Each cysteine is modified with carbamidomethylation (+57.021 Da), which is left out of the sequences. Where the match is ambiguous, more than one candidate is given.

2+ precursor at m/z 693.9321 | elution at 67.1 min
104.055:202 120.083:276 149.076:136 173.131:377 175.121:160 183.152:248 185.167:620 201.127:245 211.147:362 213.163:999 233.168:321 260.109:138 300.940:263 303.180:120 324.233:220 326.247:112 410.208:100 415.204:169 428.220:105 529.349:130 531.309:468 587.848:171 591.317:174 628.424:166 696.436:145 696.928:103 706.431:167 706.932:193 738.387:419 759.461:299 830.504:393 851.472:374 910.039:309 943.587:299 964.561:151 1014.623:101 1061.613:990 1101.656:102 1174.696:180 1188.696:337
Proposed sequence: IVLPLIFSSLER [0.99]
Chemical formula: C66H111N15O17
Explained intensity: 60%
Bonds covered: 7 of 11
Source protein: Energy-coupling factor transporter transmembrane component T (RAK27_03780, A0AAW9JVU4)
Residues: 205-216
Peaks accounted for:
ion	m/z
b2	213.163
y9	1061.613
a2	185.167
y9²⁺	531.309
y6	738.387
internal SL-CO	173.131
y7	851.472
internal LP	211.147
imm. F	120.083
internal LP-CO	183.152
internal SL	201.127
internal LPL	324.233
y10	1174.696
y5	591.317
y10²⁺	587.848
y1	175.121
y8	964.561
b3	326.247

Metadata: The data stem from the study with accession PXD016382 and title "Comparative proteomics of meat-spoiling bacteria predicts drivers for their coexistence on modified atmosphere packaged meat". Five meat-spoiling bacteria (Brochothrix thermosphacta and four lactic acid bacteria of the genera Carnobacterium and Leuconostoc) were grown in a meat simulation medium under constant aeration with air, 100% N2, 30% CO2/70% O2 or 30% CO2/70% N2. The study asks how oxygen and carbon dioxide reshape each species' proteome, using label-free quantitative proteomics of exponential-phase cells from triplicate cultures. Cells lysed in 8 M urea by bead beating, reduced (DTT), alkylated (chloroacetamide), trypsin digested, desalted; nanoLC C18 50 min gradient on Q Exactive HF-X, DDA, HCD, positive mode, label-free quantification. Digestion: trypsin. The instrument was Q Exactive HF-X, and the fragmentation method was HCD.